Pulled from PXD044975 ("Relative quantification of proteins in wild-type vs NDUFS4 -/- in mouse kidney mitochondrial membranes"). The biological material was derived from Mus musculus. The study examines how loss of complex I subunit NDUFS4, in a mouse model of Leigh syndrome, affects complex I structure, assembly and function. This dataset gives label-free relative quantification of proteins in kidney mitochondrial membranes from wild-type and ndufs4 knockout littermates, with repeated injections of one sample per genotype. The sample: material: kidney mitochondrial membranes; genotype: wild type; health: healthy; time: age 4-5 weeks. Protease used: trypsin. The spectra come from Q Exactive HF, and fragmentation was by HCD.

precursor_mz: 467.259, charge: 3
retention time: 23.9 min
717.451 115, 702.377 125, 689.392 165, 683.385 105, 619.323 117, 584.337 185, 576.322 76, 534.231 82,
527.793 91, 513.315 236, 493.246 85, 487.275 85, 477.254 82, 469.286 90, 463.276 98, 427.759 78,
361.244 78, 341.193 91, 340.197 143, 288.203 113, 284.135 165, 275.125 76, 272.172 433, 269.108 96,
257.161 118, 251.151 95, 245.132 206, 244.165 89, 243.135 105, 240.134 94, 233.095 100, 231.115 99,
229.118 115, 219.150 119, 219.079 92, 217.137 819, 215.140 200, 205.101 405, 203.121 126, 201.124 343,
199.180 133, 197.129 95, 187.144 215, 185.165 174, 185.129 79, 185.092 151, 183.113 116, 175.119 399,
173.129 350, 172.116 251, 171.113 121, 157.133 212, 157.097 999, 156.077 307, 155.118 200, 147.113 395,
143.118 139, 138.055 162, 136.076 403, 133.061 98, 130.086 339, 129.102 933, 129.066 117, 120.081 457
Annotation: 147.113 [y1 +K]; 361.244 [y3 +TI]; 717.451 [y6 +KLD]; 427.759 [y7^2 +H]; 463.276 [y8^2 +A]; 527.793 [y9^2 +E]; 584.337 [y10^2 +L]; 233.095 [b2 +TM]; 129.102 [y1-H2O]; 130.086 [y1-NH3]; 205.101 [a2]
Leading candidate: TMLEAHKLDTIK - very likely
Formula: C61H106N16O19S
Cleavages seen: 7 of 11
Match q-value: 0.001
Measured neutral mass: 1398.755 Da